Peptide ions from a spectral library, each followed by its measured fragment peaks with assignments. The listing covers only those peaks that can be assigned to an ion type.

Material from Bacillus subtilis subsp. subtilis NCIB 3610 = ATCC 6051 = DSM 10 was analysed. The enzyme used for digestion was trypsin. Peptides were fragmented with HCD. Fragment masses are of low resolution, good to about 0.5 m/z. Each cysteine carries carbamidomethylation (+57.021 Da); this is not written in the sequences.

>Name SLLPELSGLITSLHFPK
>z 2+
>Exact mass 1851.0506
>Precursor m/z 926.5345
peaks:
1199.50; 32 <y11>
1112.47; 16 <y10>
942.58; 16 <y8>
829.37; 32 <y7>
826.47; 12 <y15++>
769.95; 100 <y14++>
540.18; 12 <b5>
528.19; 20 <y4>
391.19; 29 <y3>
227.11; 52 <y2-NH3>
226.11; 13 <y2-H2O>
201.16; 45 <b2>
Certainty: 0.99

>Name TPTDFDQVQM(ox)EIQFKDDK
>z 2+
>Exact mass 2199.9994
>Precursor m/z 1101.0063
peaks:
1092.76; 50 <p-NH3++>
904.21; 38 <b8>
893.33; 28 <y7>
886.31; 23 <b8-H2O>
805.24; 35 <b7>
781.42; 30 <y6 iso1>
780.30; 78 <y6>
763.14; 64 <y12++>
678.13; 30 <b6 iso1>
677.21; 73 <b6>
653.30; 41 <y5 iso1>
652.29; 91 <y5>
634.21; 30 <y5-H2O>
562.18; 35 <b5>
544.15; 23 <b5-H2O>
534.16; 29 <a5>
505.25; 84 <y4>
416.20; 23 <b4 iso1>
415.13; 75 <b4>
378.09; 27 <y3 iso1>
377.21; 100 <y3>
262.14; 81 <y2>
Certainty: 0.99

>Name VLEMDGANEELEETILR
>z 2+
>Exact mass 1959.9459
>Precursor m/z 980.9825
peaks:
1132.64; 16 <y9 iso1>
1131.58; 44 <y9>
1113.51; 9 <y9-H2O>
1003.67; 13 <y8 iso1>
1002.58; 57 <y8>
874.41; 15 <y7 iso1>
873.38; 44 <y7>
761.41; 12 <y6 iso1>
760.31; 45 <y6>
631.30; 39 <y5>
588.22; 11 <b5>
502.27; 35 <y4>
473.14; 7 <b4>
401.28; 19 <y3>
342.18; 71 <b3>
288.23; 27 <y2>
213.17; 100 <b2>
Certainty: 0.99

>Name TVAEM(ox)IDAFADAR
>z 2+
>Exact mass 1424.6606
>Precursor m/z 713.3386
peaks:
1008.33; 16 <y9-H2O iso1>
1007.38; 24 <y9-H2O>
878.18; 43 <y8>
765.19; 21 <y7>
440.16; 12 <y8++>
432.28; 13 <y4>
373.25; 100 <a4>
272.13; 23 <b3>
246.08; 33 <y2>
201.09; 15 <b2>
Certainty: 0.99